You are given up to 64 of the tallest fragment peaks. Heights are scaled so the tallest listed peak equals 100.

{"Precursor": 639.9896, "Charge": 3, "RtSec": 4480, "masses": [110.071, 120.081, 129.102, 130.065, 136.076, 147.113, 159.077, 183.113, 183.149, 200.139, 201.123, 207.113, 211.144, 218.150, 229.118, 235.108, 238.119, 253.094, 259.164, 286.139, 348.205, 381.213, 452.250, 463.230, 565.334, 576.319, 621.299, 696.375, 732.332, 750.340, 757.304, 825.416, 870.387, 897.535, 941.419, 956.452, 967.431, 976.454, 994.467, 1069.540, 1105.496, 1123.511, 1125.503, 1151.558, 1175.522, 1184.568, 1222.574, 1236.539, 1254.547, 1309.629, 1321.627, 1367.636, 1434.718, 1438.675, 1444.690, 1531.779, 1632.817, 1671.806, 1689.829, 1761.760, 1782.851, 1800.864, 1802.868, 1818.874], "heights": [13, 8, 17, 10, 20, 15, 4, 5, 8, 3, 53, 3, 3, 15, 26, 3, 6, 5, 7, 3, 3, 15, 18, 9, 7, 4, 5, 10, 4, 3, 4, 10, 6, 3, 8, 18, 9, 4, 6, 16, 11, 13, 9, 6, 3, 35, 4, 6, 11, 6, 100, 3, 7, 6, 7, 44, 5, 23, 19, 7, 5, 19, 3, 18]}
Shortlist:
- VEGTPIHDIMEMIAYAK, 99%
PTMs: none; Chemical formula: C85H136N20O26S2; Monoisotopic mass: 1916.9376 Da; Matched intensity: 66%; Cleavages seen: 15 of 16; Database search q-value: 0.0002; Termini: one end was not made by the enzyme; Order not fixed by the main ion series: T4-P5
Marked peaks: 1321.627 -> y11 | 201.123 -> a2 | 1184.568 -> y10 | 229.118 -> b2 | 136.076 -> imm. Y | 1689.829 -> y15 | 1800.864 -> y16-H2O | 956.452 -> y8 | 1818.874 -> y16 | 452.250 -> y4 | 129.102 -> y1-H2O | 1069.540 -> y9 | 381.213 -> y3 | 218.150 -> y2 | 147.113 -> y1 | 110.071 -> imm. H | 825.416 -> y7 | 696.375 -> y6 | 463.230 -> int. PIHD | 183.149 -> int. PI-CO | 1434.718 -> y12 | 565.334 -> y5 | 253.094 -> int. HD | 1632.817 -> y14 | 1222.574 -> b11 | 159.077 -> int. GT | 348.205 -> int. PIH | 286.139 -> b3 | 235.108 -> int. AY | 200.139 -> y2-H2O | 211.144 -> int. PI | 207.113 -> int. AY-CO

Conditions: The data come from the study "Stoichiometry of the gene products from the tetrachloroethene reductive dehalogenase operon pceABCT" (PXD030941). Cleavage enzyme: trypsin. Acquisition instrument: Orbitrap Exploris 480.